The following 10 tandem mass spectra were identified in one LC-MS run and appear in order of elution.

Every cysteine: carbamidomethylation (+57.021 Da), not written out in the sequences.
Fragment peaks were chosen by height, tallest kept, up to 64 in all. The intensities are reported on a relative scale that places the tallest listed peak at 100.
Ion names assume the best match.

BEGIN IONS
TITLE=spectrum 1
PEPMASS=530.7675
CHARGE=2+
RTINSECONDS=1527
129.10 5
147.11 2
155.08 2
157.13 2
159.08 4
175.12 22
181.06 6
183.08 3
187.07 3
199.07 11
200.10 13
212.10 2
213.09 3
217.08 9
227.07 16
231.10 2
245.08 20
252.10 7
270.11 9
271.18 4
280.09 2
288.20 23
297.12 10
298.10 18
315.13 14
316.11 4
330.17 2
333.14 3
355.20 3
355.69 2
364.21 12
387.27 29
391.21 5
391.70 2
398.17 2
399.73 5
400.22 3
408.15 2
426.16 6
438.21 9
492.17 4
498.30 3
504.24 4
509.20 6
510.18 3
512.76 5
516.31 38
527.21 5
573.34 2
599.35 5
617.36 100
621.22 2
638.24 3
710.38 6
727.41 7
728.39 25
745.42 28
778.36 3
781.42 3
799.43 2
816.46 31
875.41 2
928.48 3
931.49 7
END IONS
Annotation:
175.12	y1 +R
288.20	y2 +L
387.27	y3 +V
516.31	y4 +E
617.36	y5 +T
745.42	y6 +Q
816.46	y7 +A
931.49	y8 +D
245.08	b2 +ED
316.11	b3 +A
271.18	y2-NH3
498.30	y4-H2O
599.35	y5-H2O
727.41	y6-H2O
728.39	y6-NH3
364.21	y6-H2O++
799.43	y7-NH3
399.73	y7-H2O++
400.22	y7-NH3++
227.07	b2-H2O
298.10	b3-H2O
426.16	b4-H2O
527.21	b5-H2O
217.08	a2
159.08	int(DA-CO)
187.07	int(DA)
200.10	int(AQ)
213.09	int(TE-H2O)
231.10	int(TE)
315.13	int(DAQ)
330.17	int(TEV)
Proposed sequence: EDAQTEVLR, probability 0.99
Monoisotopic mass: 1059.5197 Da
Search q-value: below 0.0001
Protein's organism: Sulfurospirillum multivorans
Order taken from the database: none

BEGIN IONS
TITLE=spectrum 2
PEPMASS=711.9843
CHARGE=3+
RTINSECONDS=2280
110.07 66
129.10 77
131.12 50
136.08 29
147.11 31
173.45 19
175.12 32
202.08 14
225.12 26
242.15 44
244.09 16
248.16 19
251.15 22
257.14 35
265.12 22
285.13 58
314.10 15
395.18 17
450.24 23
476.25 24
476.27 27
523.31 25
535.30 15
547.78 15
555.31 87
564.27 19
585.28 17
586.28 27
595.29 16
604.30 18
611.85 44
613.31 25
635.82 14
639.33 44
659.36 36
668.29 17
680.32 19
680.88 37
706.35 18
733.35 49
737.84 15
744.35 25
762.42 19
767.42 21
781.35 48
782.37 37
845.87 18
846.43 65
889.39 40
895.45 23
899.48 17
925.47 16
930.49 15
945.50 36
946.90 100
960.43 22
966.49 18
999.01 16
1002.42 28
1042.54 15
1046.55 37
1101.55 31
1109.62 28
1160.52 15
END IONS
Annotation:
175.12	y1 +R
476.27	y4 +GMI
639.33	y5 +Y
767.42	y6 +K
930.49	y7 +Y
1101.55	y9 +GN
680.32	y11++ +EE
737.84	y12++ +D
781.35	y13++ +S
845.87	y14++ +E
889.39	y15++ +S
946.90	y16++ +D
242.15	b2 +LQ
1002.42	y17-NH3++
225.12	b2-NH3
136.08	imm(Y)
Proposed sequence: LQDSESDEEGNYKYGMIR, probability 0.99
Monoisotopic mass: 2132.9321 Da
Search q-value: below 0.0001
Protein's organism: Sulfurospirillum multivorans
Order taken from the database: L1-Q2, G10-N11, G15-I17

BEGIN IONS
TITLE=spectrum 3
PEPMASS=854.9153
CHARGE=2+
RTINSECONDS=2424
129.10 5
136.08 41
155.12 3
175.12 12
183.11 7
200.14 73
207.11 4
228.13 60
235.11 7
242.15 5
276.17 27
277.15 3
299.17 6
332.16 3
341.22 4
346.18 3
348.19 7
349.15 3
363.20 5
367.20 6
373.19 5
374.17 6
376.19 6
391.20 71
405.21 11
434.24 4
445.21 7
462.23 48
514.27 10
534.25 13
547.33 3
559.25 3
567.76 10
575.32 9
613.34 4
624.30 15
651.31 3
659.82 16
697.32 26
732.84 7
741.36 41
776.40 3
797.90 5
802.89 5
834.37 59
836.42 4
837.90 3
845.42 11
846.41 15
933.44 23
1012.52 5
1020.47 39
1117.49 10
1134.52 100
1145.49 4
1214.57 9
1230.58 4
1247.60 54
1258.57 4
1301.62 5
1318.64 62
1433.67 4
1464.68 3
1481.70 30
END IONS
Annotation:
175.12	y1 +R
276.17	y2 +T
405.21	y3 +E
534.25	y4 +E
697.32	y5 +Y
834.37	y6 +H
933.44	y7 +V
1020.47	y8 +S
1134.52	y9 +N
567.76	y9++
1247.60	y10 +I
624.30	y10++
1318.64	y11 +A
659.82	y11++
1481.70	y12 +Y
741.36	y12++
797.90	y13++ +L
228.13	b2 +NL
391.20	b3 +Y
462.23	b4 +A
575.32	b5 +I
776.40	b7 +NS
1012.52	b9 +VH
1433.67	b12 +YEE
1117.49	y9-NH3
559.25	y9-NH3++
1230.58	y10-NH3
1301.62	y11-NH3
651.31	y11-NH3++
1464.68	y12-NH3
732.84	y12-NH3++
373.19	b3-H2O
374.17	b3-NH3
445.21	b4-NH3
200.14	a2
363.20	a3
434.24	a4
547.33	a5
846.41	parent-NH3++
207.11	int(YA-CO)
235.11	int(YA)
277.15	int(LY)
299.17	int(AIN)
348.19	int(LYA)
136.08	imm(Y)
Proposed sequence: NLYAINSVHYEETR, probability 0.99
Monoisotopic mass: 1707.8216 Da
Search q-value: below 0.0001
Protein's organism: Sulfurospirillum multivorans
Order taken from the database: none

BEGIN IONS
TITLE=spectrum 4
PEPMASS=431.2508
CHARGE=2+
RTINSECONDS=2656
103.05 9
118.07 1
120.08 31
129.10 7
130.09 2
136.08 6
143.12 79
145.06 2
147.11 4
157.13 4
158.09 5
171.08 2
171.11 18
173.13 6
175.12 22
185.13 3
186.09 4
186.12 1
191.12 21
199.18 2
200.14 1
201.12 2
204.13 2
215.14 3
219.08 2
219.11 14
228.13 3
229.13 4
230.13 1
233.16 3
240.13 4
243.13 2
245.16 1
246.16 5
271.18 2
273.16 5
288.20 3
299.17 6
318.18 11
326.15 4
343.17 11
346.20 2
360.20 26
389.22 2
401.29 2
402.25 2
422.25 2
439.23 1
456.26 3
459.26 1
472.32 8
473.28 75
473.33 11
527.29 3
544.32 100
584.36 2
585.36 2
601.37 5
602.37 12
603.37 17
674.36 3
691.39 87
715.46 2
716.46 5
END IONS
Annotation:
175.12	y1 +R
246.16	y2 +A
360.20	y3 +N
473.28	y4 +I
544.32	y5 +A
691.39	y6 +F
346.20	y6++
171.11	b2 +GL
318.18	b3 +F
389.22	b4 +A
158.09	y1-NH3
229.13	y2-NH3
343.17	y3-NH3
456.26	y4-NH3
527.29	y5-NH3
674.36	y6-NH3
143.12	a2
422.25	parent-H2O++
157.13	int(AI-CO)
185.13	int(AI)
186.09	int(NA)
191.12	int(FA-CO)
200.14	int(IN-CO)
219.11	int(FA)
228.13	int(IN)
299.17	int(AIN)
120.08	imm(F)
Proposed sequence: GLFAINAR, probability 0.99
Monoisotopic mass: 860.4868 Da
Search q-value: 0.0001
Protein's organism: Sulfurospirillum multivorans
Order taken from the database: G1-L2

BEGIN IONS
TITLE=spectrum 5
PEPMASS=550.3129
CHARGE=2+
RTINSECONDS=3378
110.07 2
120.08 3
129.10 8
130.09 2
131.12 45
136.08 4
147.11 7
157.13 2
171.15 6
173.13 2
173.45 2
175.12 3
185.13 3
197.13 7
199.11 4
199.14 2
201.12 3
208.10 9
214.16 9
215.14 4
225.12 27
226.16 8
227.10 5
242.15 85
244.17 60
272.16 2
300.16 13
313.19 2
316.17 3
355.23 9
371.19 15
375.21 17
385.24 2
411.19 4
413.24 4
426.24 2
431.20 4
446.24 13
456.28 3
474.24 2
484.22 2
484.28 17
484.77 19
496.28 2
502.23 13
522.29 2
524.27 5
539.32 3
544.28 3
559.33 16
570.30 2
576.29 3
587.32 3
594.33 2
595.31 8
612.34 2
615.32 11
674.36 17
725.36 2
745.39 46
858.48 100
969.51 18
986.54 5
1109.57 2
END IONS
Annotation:
147.11	y1 +K
244.17	y2 +P
375.21	y3 +M
446.24	y4 +A
559.33	y5 +I
674.36	y6 +D
745.39	y7 +A
858.48	y8 +L
986.54	y9 +Q
242.15	b2 +LQ
355.23	b3 +L
129.10	y1-H2O
130.09	y1-NH3
226.16	y2-H2O
969.51	y9-NH3
484.77	y9-H2O++
225.12	b2-NH3
524.27	b5-NH3
214.16	a2
157.13	int(LA-CO)
185.13	int(LA)
300.16	int(LAD)
313.19	int(QLA)
316.17	int(IAM)
371.19	int(ADIA)
413.24	int(LADI)
431.20	int(DIAM)
Proposed sequence: LQLADIAMPK, probability 0.99
Monoisotopic mass: 1098.6107 Da
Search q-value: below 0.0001
Protein's organism: Sulfurospirillum multivorans
Order taken from the database: none

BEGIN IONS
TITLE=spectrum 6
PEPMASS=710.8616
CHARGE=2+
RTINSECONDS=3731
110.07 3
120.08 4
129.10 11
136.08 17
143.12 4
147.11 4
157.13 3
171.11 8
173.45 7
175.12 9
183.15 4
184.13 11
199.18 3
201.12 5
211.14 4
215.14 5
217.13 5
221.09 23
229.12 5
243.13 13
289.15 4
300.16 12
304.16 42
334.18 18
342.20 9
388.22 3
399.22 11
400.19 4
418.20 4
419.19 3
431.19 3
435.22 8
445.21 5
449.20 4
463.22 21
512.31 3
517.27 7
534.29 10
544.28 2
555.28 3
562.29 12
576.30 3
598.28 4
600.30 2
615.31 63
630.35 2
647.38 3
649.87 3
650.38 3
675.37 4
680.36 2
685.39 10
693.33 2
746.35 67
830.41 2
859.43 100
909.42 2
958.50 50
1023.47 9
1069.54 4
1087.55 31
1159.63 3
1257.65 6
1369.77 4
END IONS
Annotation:
175.12	y1 +R
304.16	y2 +E
419.19	y3 +D
615.31	y5 +PV
746.35	y6 +M
859.43	y7 +I
958.50	y8 +V
1087.55	y9 +E
544.28	y9++
1257.65	y11 +GL
221.09	b2 +YG
334.18	b3 +L
463.22	b4 +E
562.29	b5 +V
675.37	b6 +I
598.28	y5-NH3
1069.54	y9-H2O
445.21	b4-H2O
435.22	a4
534.29	a5
647.38	a6
143.12	int(GL-CO)
171.11	int(GL)
201.12	int(EV-CO)
215.14	int(LE-CO)
229.12	int(EV)
243.13	int(LE)
300.16	int(GLE)
342.20	int(LEV)
399.22	int(GLEV)
136.08	imm(Y)
Proposed sequence: YGLEVIMPVDER, probability 0.99
Monoisotopic mass: 1419.7068 Da
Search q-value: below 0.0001
Protein's organism: Sulfurospirillum multivorans
Order taken from the database: P8-V9

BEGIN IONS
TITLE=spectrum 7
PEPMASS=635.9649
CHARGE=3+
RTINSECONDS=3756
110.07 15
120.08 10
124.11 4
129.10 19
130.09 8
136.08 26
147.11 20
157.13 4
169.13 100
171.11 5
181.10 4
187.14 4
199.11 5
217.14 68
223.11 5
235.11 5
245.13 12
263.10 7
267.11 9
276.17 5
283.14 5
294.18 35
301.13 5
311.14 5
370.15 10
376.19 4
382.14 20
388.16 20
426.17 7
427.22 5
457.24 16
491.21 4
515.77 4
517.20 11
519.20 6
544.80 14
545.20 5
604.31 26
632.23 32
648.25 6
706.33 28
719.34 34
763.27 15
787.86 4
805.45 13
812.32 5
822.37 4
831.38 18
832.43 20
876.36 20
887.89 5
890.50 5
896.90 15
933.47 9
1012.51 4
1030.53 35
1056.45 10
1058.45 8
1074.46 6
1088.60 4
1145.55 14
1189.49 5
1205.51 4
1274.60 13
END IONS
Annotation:
147.11	y1 +K
294.18	y2 +F
457.24	y3 +Y
604.31	y4 +F
719.34	y5 +D
832.43	y6 +I
933.47	y7 +T
1030.53	y8 +P
515.77	y8++
1145.55	y9 +D
1274.60	y10 +E
706.33	y11++ +H
787.86	y12++ +Y
831.38	y13++ +S
896.90	y14++ +M
245.13	b2 +LM
876.36	b7
1074.46	b9 +PT
129.10	y1-H2O
130.09	y1-NH3
276.17	y2-H2O
1012.51	y8-H2O
822.37	y13-H2O++
887.89	y14-H2O++
1056.45	b9-H2O
217.14	a2
171.11	int(PT-CO)
181.10	int(PT-H2O)
199.11	int(PT)
235.11	int(DF-CO)
263.10	int(DF)
267.11	int(HE)
283.14	int(FY-CO)
301.13	int(YH)
311.14	int(FY)
370.15	int(SYH-H2O)
376.19	int(IDF)
382.14	int(HED)
388.16	int(SYH)
426.17	int(DFY)
427.22	int(DPTI)
517.20	int(SYHE)
519.20	int(MSYH)
545.20	int(YHED)
110.07	imm(H)
120.08	imm(F)
136.08	imm(Y)
Proposed sequence: LMSYHEDPTIDFYFK, probability 0.99
Monoisotopic mass: 1904.8655 Da
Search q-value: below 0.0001
Protein's organism: Sulfurospirillum multivorans
Order taken from the database: none

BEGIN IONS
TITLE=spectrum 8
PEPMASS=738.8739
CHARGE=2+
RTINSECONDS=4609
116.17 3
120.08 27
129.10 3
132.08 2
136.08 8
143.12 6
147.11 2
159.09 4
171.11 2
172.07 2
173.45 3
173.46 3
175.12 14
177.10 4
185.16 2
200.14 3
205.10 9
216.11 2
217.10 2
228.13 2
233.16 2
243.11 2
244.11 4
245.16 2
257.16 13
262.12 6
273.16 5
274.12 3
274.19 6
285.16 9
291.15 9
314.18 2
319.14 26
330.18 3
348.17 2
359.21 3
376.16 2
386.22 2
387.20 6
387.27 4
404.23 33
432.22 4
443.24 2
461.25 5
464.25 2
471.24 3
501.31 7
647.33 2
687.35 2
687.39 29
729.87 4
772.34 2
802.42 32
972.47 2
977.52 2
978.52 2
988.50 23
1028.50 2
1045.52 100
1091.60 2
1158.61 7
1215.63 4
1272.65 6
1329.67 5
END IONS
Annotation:
175.12	y1 +R
274.19	y2 +V
387.27	y3 +L
501.31	y4 +N
687.39	y5 +W
802.42	y6 +D
988.50	y7 +W
1045.52	y8 +G
1158.61	y9 +I
1215.63	y10 +G
1272.65	y11 +G
1329.67	y12 +G
205.10	b2 +FG
262.12	b3 +G
319.14	b4 +G
432.22	b5 +I
257.16	y2-NH3
1028.50	y8-NH3
244.11	b3-H2O
471.24	b6-H2O
772.34	b8-H2O
177.10	a2
291.15	a4
404.23	a5
729.87	parent-H2O++
143.12	int(GI-CO)
171.11	int(GI)
172.07	int(GGG)
200.14	int(NL-CO)
228.13	int(NL)
285.16	int(GGGI)
120.08	imm(F)
159.09	imm(W)
Proposed sequence: FGGGIGWDWNLVR, probability 0.99
Monoisotopic mass: 1475.7310 Da
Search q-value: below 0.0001
Protein's organism: Sulfurospirillum multivorans
Order taken from the database: none

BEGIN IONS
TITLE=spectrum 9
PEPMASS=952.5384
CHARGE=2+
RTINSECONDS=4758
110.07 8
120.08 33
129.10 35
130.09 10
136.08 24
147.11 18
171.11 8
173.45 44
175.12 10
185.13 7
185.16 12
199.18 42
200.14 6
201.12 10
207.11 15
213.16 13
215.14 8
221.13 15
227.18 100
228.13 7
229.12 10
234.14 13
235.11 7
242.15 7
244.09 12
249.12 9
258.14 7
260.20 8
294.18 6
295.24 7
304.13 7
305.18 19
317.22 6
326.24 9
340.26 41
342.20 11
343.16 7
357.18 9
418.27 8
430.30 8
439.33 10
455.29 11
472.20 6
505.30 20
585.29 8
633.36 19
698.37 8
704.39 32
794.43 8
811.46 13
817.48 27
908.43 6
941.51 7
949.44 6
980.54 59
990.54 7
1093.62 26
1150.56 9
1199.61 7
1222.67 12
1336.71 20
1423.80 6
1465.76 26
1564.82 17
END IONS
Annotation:
147.11	y1 +K
234.14	y2 +S
305.18	y3 +A
418.27	y4 +I
505.30	y5 +S
633.36	y6 +Q
704.39	y7 +A
817.48	y8 +L
980.54	y9 +Y
1093.62	y10 +I
1222.67	y11 +E
1336.71	y12 +N
1465.76	y13 +E
1564.82	y14 +V
227.18	b2 +IL
340.26	b3 +I
439.33	b4 +V
811.46	b7 +ENE
129.10	y1-H2O
130.09	y1-NH3
794.43	b7-NH3
199.18	a2
185.13	int(LA)
185.16	int(IV-CO)
201.12	int(SI)
213.16	int(IV)
229.12	int(VE)
244.09	int(EN)
326.24	int(LIV)
342.20	int(IVE)
343.16	int(VEN)
357.18	int(NEI)
455.29	int(LIVE)
472.20	int(VENE)
136.08	imm(Y)
Proposed sequence: ILIVENEIYLAQSIASK, probability 0.99
Monoisotopic mass: 1903.0666 Da
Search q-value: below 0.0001
Order taken from the database: none

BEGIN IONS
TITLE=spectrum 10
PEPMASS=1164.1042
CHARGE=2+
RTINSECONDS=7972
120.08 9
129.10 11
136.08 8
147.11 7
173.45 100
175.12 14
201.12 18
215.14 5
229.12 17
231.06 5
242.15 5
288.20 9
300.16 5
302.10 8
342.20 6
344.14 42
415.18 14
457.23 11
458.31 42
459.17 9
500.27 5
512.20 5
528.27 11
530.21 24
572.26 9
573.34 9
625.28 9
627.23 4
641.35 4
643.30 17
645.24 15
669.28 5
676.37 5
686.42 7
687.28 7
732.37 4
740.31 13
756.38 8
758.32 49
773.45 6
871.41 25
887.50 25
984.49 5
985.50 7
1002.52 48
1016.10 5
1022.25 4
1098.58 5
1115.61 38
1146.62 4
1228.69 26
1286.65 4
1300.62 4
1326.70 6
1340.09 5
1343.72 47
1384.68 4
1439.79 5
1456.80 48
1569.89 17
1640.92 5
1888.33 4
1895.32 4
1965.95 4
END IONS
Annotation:
175.12	y1 +R
288.20	y2 +L
458.31	y4 +GL
573.34	y5 +D
686.42	y6 +L
773.45	y7 +S
887.50	y8 +N
1002.52	y9 +D
1115.61	y10 +L
1228.69	y11 +L
1343.72	y12 +D
1456.80	y13 +L
1569.89	y14 +I
1640.92	y15 +A
229.12	b2 +DI
344.14	b3 +D
457.23	b4 +L
572.26	b5 +D
687.28	b6 +D
758.32	b7 +A
871.41	b8 +I
984.49	b9 +L
985.50	y9-NH3
1098.58	y10-NH3
1326.70	y12-NH3
669.28	b6-H2O
740.31	b7-H2O
201.12	a2
231.06	int(DD)
300.16	int(DAI)
302.10	int(DDA)
342.20	int(IDL)
415.18	int(LDDA)
459.17	int(DLDD)
Proposed sequence: DIDLDDAILDLLDNSLDGLLR, probability 0.99
Monoisotopic mass: 2326.1904 Da
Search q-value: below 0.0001
Protein's organism: Sulfurospirillum multivorans
Order taken from the database: D1-I2, G18-L19

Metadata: Species in the dataset: Sulfurospirillum multivorans and Sulfurospirillum cavolei NBRC 109482. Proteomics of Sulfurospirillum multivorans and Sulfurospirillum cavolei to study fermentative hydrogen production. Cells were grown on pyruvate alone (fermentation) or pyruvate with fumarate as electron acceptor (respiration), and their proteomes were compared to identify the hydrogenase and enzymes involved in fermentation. Sample details: material: cells; extract: crude extract, short SDS gel cleanup. Enzyme: trypsin. Setup: Orbitrap Fusion, HCD.